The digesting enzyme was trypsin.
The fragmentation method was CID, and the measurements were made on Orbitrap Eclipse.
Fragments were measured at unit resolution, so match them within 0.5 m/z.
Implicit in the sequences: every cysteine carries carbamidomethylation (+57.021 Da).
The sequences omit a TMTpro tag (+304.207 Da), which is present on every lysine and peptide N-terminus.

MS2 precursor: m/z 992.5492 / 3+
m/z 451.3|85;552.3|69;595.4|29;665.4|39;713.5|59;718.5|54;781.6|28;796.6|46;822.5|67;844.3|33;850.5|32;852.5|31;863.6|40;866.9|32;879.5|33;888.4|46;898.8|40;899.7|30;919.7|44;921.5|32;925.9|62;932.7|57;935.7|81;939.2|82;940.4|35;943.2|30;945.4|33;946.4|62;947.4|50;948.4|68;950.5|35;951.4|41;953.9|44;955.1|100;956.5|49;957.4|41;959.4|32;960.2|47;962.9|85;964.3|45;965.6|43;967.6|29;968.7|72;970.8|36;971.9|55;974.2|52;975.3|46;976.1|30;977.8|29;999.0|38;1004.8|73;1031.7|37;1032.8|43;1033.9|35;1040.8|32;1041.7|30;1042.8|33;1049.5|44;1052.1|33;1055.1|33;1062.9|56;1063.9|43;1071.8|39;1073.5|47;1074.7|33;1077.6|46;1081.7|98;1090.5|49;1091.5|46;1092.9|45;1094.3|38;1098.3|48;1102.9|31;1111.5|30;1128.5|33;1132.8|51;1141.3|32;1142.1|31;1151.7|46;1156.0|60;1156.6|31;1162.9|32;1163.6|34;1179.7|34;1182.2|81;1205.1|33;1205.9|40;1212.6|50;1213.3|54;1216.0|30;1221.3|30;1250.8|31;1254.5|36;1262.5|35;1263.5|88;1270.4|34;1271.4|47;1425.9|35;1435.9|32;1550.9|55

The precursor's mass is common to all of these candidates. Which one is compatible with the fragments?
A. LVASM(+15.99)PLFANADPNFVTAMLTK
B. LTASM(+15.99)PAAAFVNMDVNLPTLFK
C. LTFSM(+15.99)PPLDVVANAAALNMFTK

A, LVASM(+15.99)PLFANADPNFVTAMLTK. Matched fragment ions of the b and y series: 17 for A, 4 for B and 6 for C.

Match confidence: almost certain
Fragment assignments:
y1	451.3
y2	552.3
y3	665.4
y4	796.6
y6	968.7
y10	1425.9
y13 2+	863.6
y17 2+	1077.6
b5	822.5
b8	1179.7
b9	1250.8
b11 2+	718.5
b12	1550.9
b15 2+	955.1
b16 2+	1004.8
b17 2+	1055.1
b18 2+	1090.5
b19 2+	1156.0
b20 2+	1212.6
b21 2+	1263.5
y20-H2O 2+	1221.3